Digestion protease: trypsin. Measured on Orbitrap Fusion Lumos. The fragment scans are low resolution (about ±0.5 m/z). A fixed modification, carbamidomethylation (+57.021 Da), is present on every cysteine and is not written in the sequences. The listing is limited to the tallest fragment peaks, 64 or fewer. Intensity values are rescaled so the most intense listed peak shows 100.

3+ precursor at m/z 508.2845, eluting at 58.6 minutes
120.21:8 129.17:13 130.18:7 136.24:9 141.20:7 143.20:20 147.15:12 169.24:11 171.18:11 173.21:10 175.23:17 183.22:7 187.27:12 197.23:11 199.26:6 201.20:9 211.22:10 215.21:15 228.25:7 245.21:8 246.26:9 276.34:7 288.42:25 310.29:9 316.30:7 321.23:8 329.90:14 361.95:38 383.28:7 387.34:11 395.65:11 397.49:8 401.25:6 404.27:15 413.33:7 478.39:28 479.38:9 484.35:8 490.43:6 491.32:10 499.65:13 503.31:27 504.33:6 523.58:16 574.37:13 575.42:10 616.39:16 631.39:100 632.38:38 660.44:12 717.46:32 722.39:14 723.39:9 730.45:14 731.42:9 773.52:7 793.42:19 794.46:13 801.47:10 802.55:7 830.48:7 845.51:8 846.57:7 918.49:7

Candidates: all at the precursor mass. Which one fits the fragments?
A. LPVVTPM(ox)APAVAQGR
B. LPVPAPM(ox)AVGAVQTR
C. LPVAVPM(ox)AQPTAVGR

B
Ion types: b and y; matched: 3 for A, 17 for B and 5 for C.

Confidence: 99%
Matched peaks:
- 175.23: y1
- 183.22: a2
- 211.22: b2
- 276.34: y2
- 310.29: b3
- 316.30: y6(2+)
- 361.95: b7(2+)
- 397.49: b8(2+)
- 401.25: y8(2+)
- 404.27: y3
- 478.39: b5
- 479.38: b5 13C
- 503.31: y4
- 504.33: y4 13C
- 523.58: y10(2+)
- 574.37: y5
- 631.39: y6
- 632.38: y6 13C
- 722.39: b7
- 730.45: y7
- 731.42: y7 13C
- 793.42: b8
- 801.47: y8
- 802.55: y8 13C